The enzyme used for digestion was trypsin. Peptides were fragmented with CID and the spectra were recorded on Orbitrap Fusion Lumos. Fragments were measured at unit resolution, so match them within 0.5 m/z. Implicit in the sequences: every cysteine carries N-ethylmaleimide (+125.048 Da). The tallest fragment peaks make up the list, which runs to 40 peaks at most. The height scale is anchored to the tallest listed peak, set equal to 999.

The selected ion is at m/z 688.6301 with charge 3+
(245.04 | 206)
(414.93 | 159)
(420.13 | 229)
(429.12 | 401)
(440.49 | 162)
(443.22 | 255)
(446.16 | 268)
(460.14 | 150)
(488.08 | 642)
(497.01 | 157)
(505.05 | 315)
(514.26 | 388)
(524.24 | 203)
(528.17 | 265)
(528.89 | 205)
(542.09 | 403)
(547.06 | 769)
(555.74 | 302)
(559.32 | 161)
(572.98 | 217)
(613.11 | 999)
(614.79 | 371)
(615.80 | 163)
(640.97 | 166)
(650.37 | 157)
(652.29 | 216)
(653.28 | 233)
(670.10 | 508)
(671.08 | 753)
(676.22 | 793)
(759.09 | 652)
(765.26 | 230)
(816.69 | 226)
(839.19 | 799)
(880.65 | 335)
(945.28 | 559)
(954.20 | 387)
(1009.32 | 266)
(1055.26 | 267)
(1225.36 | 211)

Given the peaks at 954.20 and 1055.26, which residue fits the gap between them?
The step is 101.06; threonine (T) has residue mass 101.05 and matches it.

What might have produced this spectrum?
IAHDTNIDETDYEDQER
ID confidence: almost certain, 99%

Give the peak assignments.
b11++ at 613.11, y6 at 839.19, y5 at 676.22, y4 at 547.06, b13++ at 759.09, b16++ at 945.28, y7 at 954.20, b15++ at 880.65, b9++ at 505.05, b10++ at 555.74, y8 at 1055.26, b9 at 1009.32, y8++ at 528.17, b7 at 765.26, y6++ at 420.13, b14++ at 816.69, b6 at 652.29, b11 at 1225.36, b8++ at 440.49, y10++ at 650.37

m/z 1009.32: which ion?
Identity of m/z 1009.32: b9 - the first 9 residues (IAHDTNIDE), charge 1+.